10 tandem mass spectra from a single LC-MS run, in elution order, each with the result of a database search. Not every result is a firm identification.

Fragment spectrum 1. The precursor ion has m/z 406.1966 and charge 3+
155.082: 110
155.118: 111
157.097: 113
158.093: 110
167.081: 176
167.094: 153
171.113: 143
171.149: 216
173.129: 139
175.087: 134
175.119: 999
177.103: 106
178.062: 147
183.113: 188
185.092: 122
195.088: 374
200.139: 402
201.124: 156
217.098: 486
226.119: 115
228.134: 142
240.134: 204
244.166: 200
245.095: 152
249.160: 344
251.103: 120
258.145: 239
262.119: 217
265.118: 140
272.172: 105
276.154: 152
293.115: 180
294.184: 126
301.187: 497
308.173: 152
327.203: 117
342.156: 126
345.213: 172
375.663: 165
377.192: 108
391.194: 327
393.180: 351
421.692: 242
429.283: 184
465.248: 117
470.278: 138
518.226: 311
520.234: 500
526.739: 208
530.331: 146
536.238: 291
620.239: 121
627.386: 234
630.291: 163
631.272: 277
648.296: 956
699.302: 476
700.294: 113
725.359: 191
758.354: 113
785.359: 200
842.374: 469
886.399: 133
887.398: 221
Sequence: FNLGHQETDR [firm]
Mass error: +3.9 ppm; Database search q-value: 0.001
Fragment assignments: [(158.09, "y1-NH3"), (175.12, "y1"), (245.10, "b2-NH3"), (262.12, "b2"), (308.17, "internal LGH"), (391.19, "y3"), (393.18, "y6 2+"), (421.69, "y7 2+"), (520.23, "y4"), (526.74, "y9-NH3 2+"), (630.29, "y5-H2O"), (631.27, "y5-NH3"), (648.30, "y5"), (785.36, "y6"), (842.37, "y7")]

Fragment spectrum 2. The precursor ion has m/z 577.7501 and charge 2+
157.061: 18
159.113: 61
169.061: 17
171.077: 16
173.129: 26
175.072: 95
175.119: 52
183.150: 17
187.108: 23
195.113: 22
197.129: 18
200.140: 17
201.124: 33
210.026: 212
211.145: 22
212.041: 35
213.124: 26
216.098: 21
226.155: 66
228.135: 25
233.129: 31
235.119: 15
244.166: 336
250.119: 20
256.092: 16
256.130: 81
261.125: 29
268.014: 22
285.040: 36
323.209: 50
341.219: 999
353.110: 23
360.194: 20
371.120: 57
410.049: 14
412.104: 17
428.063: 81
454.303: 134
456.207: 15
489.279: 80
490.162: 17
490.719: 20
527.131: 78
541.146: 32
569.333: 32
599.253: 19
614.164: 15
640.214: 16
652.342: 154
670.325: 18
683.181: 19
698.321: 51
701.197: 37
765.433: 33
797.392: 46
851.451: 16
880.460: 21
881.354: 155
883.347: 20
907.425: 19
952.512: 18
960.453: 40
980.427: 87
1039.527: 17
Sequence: none found

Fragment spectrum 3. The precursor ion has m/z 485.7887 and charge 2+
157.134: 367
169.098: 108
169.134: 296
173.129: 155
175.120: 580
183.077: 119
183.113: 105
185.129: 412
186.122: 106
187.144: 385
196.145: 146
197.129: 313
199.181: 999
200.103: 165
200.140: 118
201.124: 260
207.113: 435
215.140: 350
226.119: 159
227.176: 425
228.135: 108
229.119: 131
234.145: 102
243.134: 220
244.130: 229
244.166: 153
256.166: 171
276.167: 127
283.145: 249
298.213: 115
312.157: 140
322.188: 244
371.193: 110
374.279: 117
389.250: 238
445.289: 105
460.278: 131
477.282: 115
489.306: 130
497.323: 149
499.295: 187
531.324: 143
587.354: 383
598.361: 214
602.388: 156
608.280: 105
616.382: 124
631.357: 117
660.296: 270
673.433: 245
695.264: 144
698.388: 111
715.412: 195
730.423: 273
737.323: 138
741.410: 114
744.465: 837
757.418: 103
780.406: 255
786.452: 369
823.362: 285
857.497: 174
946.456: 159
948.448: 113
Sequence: LAAQGEIIR [good]
Mass error: +2.2 ppm; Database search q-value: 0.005
Fragment assignments: [(157.13, "a2"), (175.12, "y1"), (185.13, "b2"), (256.17, "b3"), (587.35, "y5"), (698.39, "y6-NH3"), (715.41, "y6"), (786.45, "y7")]

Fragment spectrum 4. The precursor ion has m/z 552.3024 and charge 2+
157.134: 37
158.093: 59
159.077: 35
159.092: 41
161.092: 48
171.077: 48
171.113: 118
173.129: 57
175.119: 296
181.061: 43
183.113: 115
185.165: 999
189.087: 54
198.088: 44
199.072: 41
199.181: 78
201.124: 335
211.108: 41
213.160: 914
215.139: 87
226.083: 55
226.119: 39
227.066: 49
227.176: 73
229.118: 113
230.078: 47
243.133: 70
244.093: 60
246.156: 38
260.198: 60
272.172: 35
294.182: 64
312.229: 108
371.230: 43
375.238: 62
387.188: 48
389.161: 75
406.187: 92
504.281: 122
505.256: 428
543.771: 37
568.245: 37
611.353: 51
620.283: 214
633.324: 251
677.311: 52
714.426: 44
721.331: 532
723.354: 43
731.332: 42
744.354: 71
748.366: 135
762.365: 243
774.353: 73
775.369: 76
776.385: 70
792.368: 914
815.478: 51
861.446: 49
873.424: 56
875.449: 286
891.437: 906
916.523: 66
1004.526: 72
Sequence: VLVATDVC(cam)AR [firm]
Mass error: +8.8 ppm; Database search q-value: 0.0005
Fragment assignments: [(158.09, "y1-NH3"), (171.11, "internal VA"), (175.12, "y1"), (185.17, "a2"), (213.16, "b2"), (246.16, "y2"), (312.23, "b3"), (387.19, "internal VATD"), (389.16, "y3-NH3"), (406.19, "y3"), (505.26, "y4"), (620.28, "y5"), (721.33, "y6"), (774.35, "y7-H2O"), (792.37, "y7"), (873.42, "y8-H2O"), (891.44, "y8"), (1004.53, "y9")]

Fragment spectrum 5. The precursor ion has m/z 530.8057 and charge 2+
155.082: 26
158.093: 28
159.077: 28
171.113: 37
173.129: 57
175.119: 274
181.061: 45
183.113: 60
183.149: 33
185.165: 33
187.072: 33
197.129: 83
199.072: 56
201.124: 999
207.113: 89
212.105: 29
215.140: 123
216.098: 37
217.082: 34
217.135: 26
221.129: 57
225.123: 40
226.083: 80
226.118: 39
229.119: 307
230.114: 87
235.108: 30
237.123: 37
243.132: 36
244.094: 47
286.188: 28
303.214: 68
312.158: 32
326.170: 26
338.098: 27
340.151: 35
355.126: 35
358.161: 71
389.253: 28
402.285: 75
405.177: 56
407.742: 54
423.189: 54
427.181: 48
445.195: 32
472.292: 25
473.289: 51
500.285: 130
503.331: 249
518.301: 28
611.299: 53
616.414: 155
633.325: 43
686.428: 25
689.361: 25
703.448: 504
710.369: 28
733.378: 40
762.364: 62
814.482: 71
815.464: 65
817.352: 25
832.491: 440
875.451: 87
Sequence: EVESLTKVR [good]
Mass error: +4.2 ppm; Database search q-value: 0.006
Fragment assignments: [(158.09, "y1-NH3"), (175.12, "y1"), (197.13, "internal LT-H2O"), (199.07, "internal ES-H2O"), (201.12, "a2"), (215.14, "internal LT"), (217.08, "internal ES"), (229.12, "b2"), (340.15, "b3-H2O"), (358.16, "b3"), (402.29, "y3"), (407.74, "y7-H2O 2+"), (427.18, "b4-H2O"), (445.20, "b4"), (503.33, "y4"), (616.41, "y5"), (703.45, "y6"), (814.48, "y7-H2O"), (815.46, "y7-NH3"), (832.49, "y7")]

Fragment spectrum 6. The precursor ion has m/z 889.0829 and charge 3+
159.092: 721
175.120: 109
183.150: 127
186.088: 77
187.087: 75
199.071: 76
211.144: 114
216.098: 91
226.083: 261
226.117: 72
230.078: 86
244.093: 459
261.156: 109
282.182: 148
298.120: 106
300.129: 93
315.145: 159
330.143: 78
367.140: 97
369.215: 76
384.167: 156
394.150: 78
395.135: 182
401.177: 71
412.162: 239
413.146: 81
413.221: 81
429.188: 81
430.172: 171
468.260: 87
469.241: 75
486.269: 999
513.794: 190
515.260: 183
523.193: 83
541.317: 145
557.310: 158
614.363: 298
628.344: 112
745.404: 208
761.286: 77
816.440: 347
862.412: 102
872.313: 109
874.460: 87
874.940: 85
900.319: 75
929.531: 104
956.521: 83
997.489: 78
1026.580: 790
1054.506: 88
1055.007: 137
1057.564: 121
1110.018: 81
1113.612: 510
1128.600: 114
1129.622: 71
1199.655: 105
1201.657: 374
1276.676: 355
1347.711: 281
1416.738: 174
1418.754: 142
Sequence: no reliable match

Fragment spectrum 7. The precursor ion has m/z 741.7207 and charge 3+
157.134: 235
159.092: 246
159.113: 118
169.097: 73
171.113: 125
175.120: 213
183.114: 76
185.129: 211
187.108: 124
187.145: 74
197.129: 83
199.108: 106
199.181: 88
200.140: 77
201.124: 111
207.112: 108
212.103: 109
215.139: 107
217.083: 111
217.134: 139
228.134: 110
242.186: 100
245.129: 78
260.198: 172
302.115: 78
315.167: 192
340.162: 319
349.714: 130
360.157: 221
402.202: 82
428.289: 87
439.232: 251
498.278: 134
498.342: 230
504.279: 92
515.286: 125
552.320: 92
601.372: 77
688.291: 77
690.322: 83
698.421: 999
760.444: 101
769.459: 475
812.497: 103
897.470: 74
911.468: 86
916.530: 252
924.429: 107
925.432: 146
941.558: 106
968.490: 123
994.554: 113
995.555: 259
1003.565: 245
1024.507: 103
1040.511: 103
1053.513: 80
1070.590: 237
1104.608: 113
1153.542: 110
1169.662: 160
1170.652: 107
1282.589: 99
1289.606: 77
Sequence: LKDGTPFDSGTTSFAPNQVIK [good]
Mass error: +8.3 ppm; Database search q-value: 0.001
Fragment assignments: [(199.11, "b4-NH3 2+"), (242.19, "b2"), (260.20, "y2"), (340.16, "internal PNQ"), (349.71, "y6 2+"), (360.16, "internal PFD"), (402.20, "internal KDGT"), (439.23, "internal PNQV"), (515.29, "b5"), (601.37, "y5"), (698.42, "y6"), (769.46, "y7"), (916.53, "y8"), (924.43, "b18-NH3 2+"), (1003.57, "y9"), (1104.61, "y10"), (1289.61, "b13-H2O")]

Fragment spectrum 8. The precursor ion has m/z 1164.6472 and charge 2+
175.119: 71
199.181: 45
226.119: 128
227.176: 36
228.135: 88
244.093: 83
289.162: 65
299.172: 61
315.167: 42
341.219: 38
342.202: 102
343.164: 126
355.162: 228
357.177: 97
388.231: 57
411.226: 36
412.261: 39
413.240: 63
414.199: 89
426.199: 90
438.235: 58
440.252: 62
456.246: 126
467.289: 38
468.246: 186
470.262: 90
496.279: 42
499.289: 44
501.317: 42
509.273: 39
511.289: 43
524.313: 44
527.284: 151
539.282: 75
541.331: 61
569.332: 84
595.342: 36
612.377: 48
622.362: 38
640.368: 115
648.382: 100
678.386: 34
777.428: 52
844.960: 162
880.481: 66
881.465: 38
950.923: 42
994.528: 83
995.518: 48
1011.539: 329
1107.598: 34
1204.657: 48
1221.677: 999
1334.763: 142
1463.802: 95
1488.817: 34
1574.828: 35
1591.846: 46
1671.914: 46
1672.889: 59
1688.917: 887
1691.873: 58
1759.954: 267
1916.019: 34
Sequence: LLDAGVAPQEIPLPHEFLVNR [firm]
Mass error: +6.9 ppm; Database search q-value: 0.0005
Fragment assignments: [(175.12, "y1"), (199.18, "a2"), (226.12, "internal PQ"), (227.18, "b2"), (228.14, "internal AGV"), (244.09, "internal DAG"), (289.16, "y2"), (299.17, "internal AGVA"), (342.20, "b3"), (343.16, "internal DAGV"), (355.16, "internal PQE"), (357.18, "internal LDAG"), (388.23, "y3"), (413.24, "b4"), (426.20, "internal APQE"), (468.25, "internal PQEI"), (470.26, "b5"), (501.32, "y4"), (541.33, "a6"), (569.33, "b6"), (612.38, "a7"), (622.36, "b7-H2O"), (640.37, "b7"), (648.38, "y5"), (678.39, "internal PQEIPL"), (777.43, "y6"), (844.96, "y14 2+"), (880.48, "y15 2+"), (994.53, "b10"), (1011.54, "y8"), (1107.60, "b11"), (1204.66, "b12"), (1221.68, "y10"), (1334.76, "y11"), (1463.80, "y12"), (1574.83, "y13-NH3"), (1688.92, "y14"), (1759.95, "y15")]

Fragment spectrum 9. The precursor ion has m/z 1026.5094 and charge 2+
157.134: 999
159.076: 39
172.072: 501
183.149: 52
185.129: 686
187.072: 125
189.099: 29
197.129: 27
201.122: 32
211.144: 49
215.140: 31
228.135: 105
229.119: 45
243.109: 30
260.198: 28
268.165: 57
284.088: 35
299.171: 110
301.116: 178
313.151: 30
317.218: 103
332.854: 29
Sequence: unidentified

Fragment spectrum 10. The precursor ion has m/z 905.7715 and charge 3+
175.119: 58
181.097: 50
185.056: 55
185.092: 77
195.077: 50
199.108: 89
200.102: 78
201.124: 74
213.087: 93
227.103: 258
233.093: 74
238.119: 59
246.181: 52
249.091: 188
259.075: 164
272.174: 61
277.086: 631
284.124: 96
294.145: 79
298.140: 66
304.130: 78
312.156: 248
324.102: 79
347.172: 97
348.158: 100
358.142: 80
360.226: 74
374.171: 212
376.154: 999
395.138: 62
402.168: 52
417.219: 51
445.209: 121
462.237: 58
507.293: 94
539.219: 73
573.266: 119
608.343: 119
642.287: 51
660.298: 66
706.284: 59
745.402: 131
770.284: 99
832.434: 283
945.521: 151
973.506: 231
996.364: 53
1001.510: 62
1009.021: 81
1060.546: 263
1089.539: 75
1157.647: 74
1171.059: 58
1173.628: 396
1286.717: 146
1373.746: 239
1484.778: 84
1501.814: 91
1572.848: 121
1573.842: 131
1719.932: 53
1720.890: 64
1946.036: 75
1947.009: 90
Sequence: no confident match

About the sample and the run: Peptides were produced with trypsin as the protease. Instrument for these spectra: Q Exactive.